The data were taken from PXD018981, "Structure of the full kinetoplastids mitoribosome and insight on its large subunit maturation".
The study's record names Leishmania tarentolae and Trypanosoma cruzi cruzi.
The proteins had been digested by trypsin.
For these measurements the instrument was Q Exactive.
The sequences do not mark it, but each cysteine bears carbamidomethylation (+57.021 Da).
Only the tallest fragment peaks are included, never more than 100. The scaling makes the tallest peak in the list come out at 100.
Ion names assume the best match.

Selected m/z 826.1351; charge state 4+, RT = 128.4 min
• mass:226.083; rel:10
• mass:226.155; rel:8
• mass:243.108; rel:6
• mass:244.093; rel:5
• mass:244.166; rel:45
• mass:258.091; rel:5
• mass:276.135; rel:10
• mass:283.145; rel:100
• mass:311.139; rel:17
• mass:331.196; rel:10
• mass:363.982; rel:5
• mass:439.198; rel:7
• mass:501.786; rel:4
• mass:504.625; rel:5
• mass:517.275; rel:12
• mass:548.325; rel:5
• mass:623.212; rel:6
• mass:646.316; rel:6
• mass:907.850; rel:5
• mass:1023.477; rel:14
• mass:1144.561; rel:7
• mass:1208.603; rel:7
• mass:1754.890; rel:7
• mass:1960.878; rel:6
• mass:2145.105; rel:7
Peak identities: 244.166 [y2]; 331.196 [y3]; 517.275 [y4]; 646.316 [y5]; 1023.477 [y8]; 1208.603 [y10]; 311.139 [b2]; 439.198 [b3]; 226.155 [y2-H2O]; 1960.878 [b16-H2O]; 283.145 [a2]; 226.083 [internal NE-H2O]; 243.108 [internal QN]; 244.093 [internal NE]; 258.091 [internal PC]; 276.135 [internal FQ]; 623.212 [internal PCSYD]
Match: YFQNEPTLHVIEPCSYDGKTEFEWSPK [90%]
Mods: only the fixed ones | Formula: C151H213N35O47S | Mass error: +1.2 ppm | Backbone bonds with an ion: 8 of 26 | Source protein: Ribosomal protein S8 (LtaPh_1808100, A0A640KDX6) | Residues: 232-258 | Organism: Leishmania tarentolae | Order not fixed by the main ion series: Y1-F2, N4-D17, G18-K19, T20-F22, P26-K27